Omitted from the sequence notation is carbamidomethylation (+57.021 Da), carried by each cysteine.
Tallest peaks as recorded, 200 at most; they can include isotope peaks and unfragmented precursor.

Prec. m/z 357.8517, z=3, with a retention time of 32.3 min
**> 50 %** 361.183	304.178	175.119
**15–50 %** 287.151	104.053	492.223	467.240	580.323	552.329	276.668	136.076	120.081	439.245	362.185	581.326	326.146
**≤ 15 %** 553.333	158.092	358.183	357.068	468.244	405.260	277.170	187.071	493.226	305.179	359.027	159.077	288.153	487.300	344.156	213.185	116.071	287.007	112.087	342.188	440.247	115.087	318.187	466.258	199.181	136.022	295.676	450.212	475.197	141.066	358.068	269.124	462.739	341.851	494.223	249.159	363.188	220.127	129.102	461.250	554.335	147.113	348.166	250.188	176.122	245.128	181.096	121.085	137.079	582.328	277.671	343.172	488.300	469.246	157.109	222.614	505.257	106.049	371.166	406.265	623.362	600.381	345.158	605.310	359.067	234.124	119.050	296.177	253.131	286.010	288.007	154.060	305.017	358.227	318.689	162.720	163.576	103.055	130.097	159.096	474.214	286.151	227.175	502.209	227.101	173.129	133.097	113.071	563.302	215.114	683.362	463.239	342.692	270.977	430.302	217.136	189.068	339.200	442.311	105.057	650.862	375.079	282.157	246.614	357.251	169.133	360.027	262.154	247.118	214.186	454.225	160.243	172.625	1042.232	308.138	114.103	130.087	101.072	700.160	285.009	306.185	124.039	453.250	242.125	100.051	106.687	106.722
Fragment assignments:
175.12	y1 +R
361.18	y3 +GE
181.10	y3²⁺
492.22	y4 +M
246.61	y4²⁺
605.31	y5 +L
462.74	y7²⁺ +RY
304.18	b2 +FR
467.24	b3 +Y
234.12	b3²⁺
580.32	b4 +L
157.11	y1-H2O
158.09	y1-NH3
286.15	y2-H2O
343.17	y3-H2O
344.16	y3-NH3
474.21	y4-H2O
475.20	y4-NH3
454.23	y7-NH3²⁺
287.15	b2-NH3
450.21	b3-NH3
563.30	b4-NH3
439.25	a3
552.33	a4
159.08	int(GE-CO)
187.07	int(GE)
189.07	int(MG)
104.05	imm M
112.09	imm R-NH3
120.08	imm F
136.08	imm Y
105.06	imm M iso1
121.09	imm F iso1
137.08	imm Y iso1
159.10	y1-NH3 iso1
176.12	y1 iso1
288.15	b2-NH3 iso1
305.18	b2 iso1
306.19	b2 iso2
345.16	y3-NH3 iso1
362.19	y3 iso1
363.19	y3 iso2
440.25	a3 iso1
463.24	y7²⁺ iso1
468.24	b3 iso1
469.25	b3 iso2
493.23	y4 iso1
553.33	a4 iso1
554.34	a4 iso2
581.33	b4 iso1
582.33	b4 iso2
Best hit: FRYLMGER, 0.99
Monoisotopic mass: 1070.5331 Da
Intensity explained: 71%
Bond coverage: 6 of 7
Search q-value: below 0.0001
From protein: L-lactate dehydrogenase A chain (LDHA, P00338)
Protein's organism: Homo sapiens
Observed mass: 1070.533 Da

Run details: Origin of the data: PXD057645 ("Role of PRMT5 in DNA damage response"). The sample was prepared from Homo sapiens. The peptides result from digestion with trypsin. Instrument used: Orbitrap Exploris 240. Fragmentation used: HCD.